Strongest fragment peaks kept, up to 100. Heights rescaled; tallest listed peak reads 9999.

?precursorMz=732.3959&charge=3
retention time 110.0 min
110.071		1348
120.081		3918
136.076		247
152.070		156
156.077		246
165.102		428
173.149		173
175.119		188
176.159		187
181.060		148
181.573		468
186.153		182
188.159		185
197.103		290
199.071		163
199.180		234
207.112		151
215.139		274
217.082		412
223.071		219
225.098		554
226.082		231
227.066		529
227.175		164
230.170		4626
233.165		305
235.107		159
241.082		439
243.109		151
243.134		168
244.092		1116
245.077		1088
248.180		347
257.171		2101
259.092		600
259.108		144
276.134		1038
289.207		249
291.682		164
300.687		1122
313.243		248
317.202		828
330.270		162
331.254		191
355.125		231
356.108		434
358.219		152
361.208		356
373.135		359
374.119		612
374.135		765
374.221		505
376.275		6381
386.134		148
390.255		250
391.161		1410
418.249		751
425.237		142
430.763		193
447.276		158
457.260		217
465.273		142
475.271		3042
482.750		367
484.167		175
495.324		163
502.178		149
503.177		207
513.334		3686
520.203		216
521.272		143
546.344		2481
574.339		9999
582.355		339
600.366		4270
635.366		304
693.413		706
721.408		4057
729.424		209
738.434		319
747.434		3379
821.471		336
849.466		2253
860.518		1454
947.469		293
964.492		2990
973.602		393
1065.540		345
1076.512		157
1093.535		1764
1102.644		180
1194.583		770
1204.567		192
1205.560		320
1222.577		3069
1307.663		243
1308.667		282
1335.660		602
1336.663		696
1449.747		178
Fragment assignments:
y(1) +K[TMT6plex]	376.275
y(2) +H	513.334
y(2)++	257.171
y(3) +S	600.366
y(3)++	300.687
y(4) +F	747.434
y(4)++	374.221
y(5) +L	860.518
y(5)++	430.763
y(6) +L	973.602
y(7) +E	1102.644
b(1) +[TMT6plex]-S	317.202
b(2) +T	418.249
b(3) +G	475.271
b(4) +V	574.339
b(5) +F	721.408
b(6) +Q	849.466
b(7) +D	964.492
b(8) +E	1093.535
b(9) +E	1222.577
b(10) +L	1335.660
y(2)-H2O	495.324
y(3)-H2O	582.355
y(3)-H2O++	291.682
y(4)-H2O	729.424
b(3)-H2O	457.260
b(7)-NH3	947.469
b(8)-NH3	1076.512
b(9)-H2O	1204.567
b(9)-NH3	1205.560
a(1)	289.207
a(2)	390.255
a(3)	447.276
a(4)	546.344
a(5)	693.413
a(6)	821.471
a(8)	1065.540
a(9)	1194.583
a(10)	1307.663
int(SH-CO)	197.103
int(LL-CO)	199.180
int(FS-CO)	207.112
int(EL-CO)	215.139
int(DE-CO)	217.082
int(SH)	225.098
int(DE-H2O)	227.066
int(LL)	227.175
int(FS)	235.107
int(EE-H2O)	241.082
int(EL)	243.134
int(QD)	244.092
int(DE)	245.077
int(EE)	259.092
int(FQ)	276.134
int(QDE-H2O)	355.125
int(DEE-H2O)	356.108
int(QDE)	373.135
int(DEE)	374.119
int(FQD)	391.161
int(QDEE)	502.178
int(FQDE)	520.203
imm H	110.071
imm F	120.081
tag ion	230.170
a(10) M+1	1308.667
b(10) M+1	1336.663
Potential peptides:
- [TMT6plex]-STGVFQDEELLFSHK[TMT6plex] (near certain, 99%)
Formula: C94[13C]8H157N21[15N]2O30
Monoisotopic mass: 2194.1676 Da
Cleavages seen: 14 of 14
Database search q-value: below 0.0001
Protein: WASH complex subunit 2 (Washc2, Q6PGL7)
Order taken from the database: none

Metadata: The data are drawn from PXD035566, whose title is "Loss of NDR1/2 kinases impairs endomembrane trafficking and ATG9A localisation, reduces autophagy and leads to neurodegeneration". The sample was sourced from Mus musculus. The study asks how loss of the kinases NDR1 and NDR2 in neurons affects brain proteostasis, endocytosis and autophagy. Hippocampi from five neuron-specific Ndr1/2 double knockout mice and five control littermates at postnatal day 20 were TMT 10-plex labelled and analysed for total proteome and phosphoproteome. Only two runs are deposited: one high-pH fraction of the total proteome acquired with two fragmentation methods. Conditions of this sample: strain: C57BL/6J background; material: hippocampus; time: postnatal day 20; extract: total proteome (phospho-enrichment flow-through), high-pH reversed-phase fraction; tmt mix: 5 control and 5 Ndr1/2 double knockout hippocampi; fraction: high-pH fraction 4. Digest: trypsin. Acquired on Orbitrap Eclipse with HCD.